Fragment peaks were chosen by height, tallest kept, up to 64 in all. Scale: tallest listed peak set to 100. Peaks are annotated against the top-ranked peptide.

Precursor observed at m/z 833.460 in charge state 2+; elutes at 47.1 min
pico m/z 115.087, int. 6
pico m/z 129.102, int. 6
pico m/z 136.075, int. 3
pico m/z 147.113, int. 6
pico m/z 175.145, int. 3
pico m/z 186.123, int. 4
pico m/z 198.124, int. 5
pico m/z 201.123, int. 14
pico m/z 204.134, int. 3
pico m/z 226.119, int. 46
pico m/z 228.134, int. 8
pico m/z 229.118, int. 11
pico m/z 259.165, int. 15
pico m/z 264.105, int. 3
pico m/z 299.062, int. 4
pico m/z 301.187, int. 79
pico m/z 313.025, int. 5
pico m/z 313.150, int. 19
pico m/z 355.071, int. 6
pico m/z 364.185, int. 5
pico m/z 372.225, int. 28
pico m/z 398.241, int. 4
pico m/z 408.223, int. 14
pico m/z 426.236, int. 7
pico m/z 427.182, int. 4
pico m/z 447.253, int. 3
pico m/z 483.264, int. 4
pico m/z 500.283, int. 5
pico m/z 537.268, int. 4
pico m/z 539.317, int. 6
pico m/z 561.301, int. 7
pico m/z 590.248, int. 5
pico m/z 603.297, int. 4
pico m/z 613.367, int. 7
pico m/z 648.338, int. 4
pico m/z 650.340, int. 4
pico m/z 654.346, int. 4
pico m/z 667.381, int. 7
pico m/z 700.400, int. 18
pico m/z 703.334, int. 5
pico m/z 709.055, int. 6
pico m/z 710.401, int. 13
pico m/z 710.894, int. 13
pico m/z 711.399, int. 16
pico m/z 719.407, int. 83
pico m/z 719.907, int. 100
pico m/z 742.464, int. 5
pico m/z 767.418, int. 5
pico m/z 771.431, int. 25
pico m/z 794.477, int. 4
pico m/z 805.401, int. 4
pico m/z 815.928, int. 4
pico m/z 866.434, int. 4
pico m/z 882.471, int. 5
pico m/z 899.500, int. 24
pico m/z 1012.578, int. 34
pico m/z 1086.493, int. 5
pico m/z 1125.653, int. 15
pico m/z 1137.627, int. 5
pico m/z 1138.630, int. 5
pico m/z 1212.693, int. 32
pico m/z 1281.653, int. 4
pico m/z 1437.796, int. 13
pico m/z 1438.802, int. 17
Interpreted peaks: y(14)++ 13C at 719.907, y(14)++ at 719.407, y(3) at 301.187, PQ internal at 226.119, y(10) at 1012.578, y(12) at 1212.693, y(4) at 372.225, y(8) at 771.431, y(9) at 899.500, PQS internal at 313.150, y(7) at 700.400, y(14) 13C at 1438.802, y(14)-NH3++ 13C at 711.399, y(11) at 1125.653, a(2) at 201.123, y(14) at 1437.796, y(14)-NH3++ at 710.894, y(14)-H2O++ at 710.401, b(2) at 229.118, PQSL internal at 426.236, PQSLLQ internal at 667.381, y(6) at 613.367, PQSLL internal at 539.317, y(1)-H2O at 129.102, y(1) at 147.113, y(9)-NH3 at 882.471, y(5) at 500.283, PQ-CO internal at 198.124, b(6) at 654.346, y(2)-H2O at 186.123, y(2) at 204.134
Peptide: VQ[Deamidated]PQSLLQASLQAPGK [90%]; VQPQ[Deamidated]SLLQASLQAPGK [10%]
Modified residues: deamidation on Q2
Molecular formula: C73H124N20O24
Theoretical neutral mass: 1664.9097 Da
Intensity explained: 79%
Source protein: Protein STPG3 (STPG3, Q8N7X2)
Residues: 212-227
Taxon: Homo sapiens
Observed mass: 1664.905 Da

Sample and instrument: This one is from Homo sapiens. The digest was prepared with trypsin. Tandem mass spectra were obtained by HCD.